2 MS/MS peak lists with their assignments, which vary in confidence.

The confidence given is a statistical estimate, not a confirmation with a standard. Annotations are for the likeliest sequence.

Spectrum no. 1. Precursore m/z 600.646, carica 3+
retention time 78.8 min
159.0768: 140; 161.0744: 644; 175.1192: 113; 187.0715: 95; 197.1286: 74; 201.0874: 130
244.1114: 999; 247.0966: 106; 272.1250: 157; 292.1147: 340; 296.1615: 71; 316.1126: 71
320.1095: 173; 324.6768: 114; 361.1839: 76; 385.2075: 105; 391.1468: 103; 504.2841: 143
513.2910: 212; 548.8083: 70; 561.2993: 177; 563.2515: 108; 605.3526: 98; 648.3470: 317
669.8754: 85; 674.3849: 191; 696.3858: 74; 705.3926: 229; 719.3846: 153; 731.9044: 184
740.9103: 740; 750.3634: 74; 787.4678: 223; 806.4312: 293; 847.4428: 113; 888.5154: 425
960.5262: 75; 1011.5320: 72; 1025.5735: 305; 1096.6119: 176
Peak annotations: 740.9103 -> y14++; 161.0744 -> a1; 888.5154 -> y8; 292.1147 -> a2; 1025.5735 -> y9; 806.4312 -> y15++; 705.3926 -> y13++; 787.4678 -> y7; 513.2910 -> y9++; 674.3849 -> y6; 731.9044 -> y14-H2O++; 561.2993 -> y5; 1096.6119 -> y10; 320.1095 -> b2; 272.1250 -> internal AAE; 504.2841 -> y9-H2O++; 159.0768 -> internal GE-CO; 201.0874 -> internal AE; 175.1192 -> y1; 385.2075 -> internal AAEL; 391.1468 -> b3; 605.3526 -> y11++; 187.0715 -> internal GE; 669.8754 -> y12++; 361.1839 -> y3; 696.3858 -> y13-H2O++; 548.8083 -> y10++
Peptide candidates:
- (+57.02)-MMAAELAHTLLSLGER, probability 80%
- M(+57.02)MAAELAHTLLSLGER, probability 10%
These differ only in where the modification sits.

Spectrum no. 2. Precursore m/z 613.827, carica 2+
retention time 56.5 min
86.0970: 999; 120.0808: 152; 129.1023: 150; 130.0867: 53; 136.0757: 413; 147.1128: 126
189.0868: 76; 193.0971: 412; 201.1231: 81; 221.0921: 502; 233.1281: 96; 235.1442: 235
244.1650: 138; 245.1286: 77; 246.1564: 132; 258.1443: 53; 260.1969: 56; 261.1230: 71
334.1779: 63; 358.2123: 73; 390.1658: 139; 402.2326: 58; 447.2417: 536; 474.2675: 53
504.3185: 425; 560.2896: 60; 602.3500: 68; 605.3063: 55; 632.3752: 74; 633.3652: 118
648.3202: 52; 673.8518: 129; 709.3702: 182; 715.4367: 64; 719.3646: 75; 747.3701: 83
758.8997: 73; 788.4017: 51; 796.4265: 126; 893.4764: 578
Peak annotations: 86.0970 -> imm L/I; 893.4764 -> y7; 447.2417 -> y7++; 221.0921 -> b2; 504.3185 -> y4; 136.0757 -> imm Y; 193.0971 -> a2; 120.0808 -> imm F; 129.1023 -> y1-H2O; 390.1658 -> internal PYE; 147.1128 -> y1; 796.4265 -> y6; 633.3652 -> y5; 233.1281 -> internal PY-CO; 747.3701 -> internal PYEPFL; 245.1286 -> internal PF; 358.2123 -> internal PFL; 261.1230 -> internal PY; 334.1779 -> b3; 260.1969 -> y2; 130.0867 -> y1-NH3
Peptide candidates:
- GYIPYEPFLK, probability 99%

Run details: Sample source (organism): Psylliodes chrysocephalus. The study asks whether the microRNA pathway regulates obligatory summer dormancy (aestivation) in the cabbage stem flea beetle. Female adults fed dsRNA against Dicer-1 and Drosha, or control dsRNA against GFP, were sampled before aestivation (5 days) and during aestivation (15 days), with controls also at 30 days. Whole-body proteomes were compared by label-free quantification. Peptides were generated by digestion with trypsin. Acquired on Q Exactive with HCD.